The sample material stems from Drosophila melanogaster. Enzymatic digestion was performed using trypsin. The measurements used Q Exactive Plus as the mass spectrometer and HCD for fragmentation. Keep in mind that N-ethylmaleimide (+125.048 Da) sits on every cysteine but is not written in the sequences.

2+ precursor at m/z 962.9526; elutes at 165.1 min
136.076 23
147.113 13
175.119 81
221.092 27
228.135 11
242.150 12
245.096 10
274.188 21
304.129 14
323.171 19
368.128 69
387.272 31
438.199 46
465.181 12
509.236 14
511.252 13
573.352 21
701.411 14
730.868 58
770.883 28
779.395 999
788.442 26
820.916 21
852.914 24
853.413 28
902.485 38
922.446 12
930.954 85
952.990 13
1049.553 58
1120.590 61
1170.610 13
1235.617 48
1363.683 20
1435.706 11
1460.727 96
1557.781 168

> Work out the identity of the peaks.
136.076 = imm. Y, 175.119 = y1, 221.092 = b2, 245.096 = internal M[+15.9949]P, 274.188 = y2, 304.129 = b3-CH4SO, 323.171 = internal PPQ, 368.128 = b3, 387.272 = y3, 438.199 = internal PPQD, 465.181 = b4, 509.236 = internal PPQDA, 573.352 = y4, 701.411 = y5, 730.868 = y12++, 770.883 = y13-NH3++, 779.395 = y13++, 788.442 = y6, 820.916 = y14-CH4SO++, 852.914 = y14++, 853.413 = y14++ isotope, 902.485 = y7, 930.954 = precursor-CH4SO++, 1049.553 = y8, 1120.590 = y9, 1235.617 = y10, 1363.683 = y11, 1460.727 = y12, 1557.781 = y13

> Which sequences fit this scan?
* YGM[+15.9949]PPQDAFNSQWLVR: firm

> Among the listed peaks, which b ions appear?
b2, b3 and b4.

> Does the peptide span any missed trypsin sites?
The peptide contains none.